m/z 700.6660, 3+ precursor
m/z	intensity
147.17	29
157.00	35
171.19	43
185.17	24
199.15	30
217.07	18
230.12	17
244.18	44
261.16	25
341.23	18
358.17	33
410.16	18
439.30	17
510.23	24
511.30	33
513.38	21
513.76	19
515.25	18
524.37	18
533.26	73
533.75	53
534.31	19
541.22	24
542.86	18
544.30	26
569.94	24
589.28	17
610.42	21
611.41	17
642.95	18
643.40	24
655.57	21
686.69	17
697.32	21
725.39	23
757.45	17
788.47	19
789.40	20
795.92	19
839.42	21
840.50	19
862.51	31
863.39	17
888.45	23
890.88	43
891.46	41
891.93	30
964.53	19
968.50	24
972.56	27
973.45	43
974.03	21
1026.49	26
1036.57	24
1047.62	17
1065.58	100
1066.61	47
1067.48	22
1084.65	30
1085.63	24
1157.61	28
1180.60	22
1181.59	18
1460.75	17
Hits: {"VVATGLSEYDPENSQAYEK": "very strong"}
Modifications: none
Molecular formula: C91H138N22O35
Mass error: +3.2 ppm
Backbone bonds with an ion: 11 of 18
Species: Nitrosopumilus maritimus
Stretches of unproven order: A3-L6, S7-E8, S14-Q15, Y17-E18
Matched peaks: y1 = 147.17; a2 = 171.19; b2 = 199.15; b5-H2O = 410.16; y3 = 439.30; y4 = 510.23; a6 = 513.38; y9-H2O(2+) or b6-NH3 = 524.37; y9(2+) = 533.26; b6 = 541.22; b7-H2O = 610.42; y6 = 725.39; b8 = 757.45; b15(2+) = 795.92; y7 = 839.42; y8 = 968.50; y9 = 1065.58; y9 13C = 1066.61; y10 = 1180.60; y10 13C = 1181.59

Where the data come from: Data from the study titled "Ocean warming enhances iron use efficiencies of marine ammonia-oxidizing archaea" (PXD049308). Sampled organism(s): Nitrosopumilus maritimus SCM1. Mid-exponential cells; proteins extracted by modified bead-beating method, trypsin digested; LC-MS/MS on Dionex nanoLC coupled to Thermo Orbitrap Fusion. Experimental condition: strain: SCM1; material: whole cells; medium: trace metal clean medium with 1 mM ammonia. Digestion: trypsin. Source instrument: Orbitrap Fusion. MS2 resolution: low (0.5 m/z tolerance).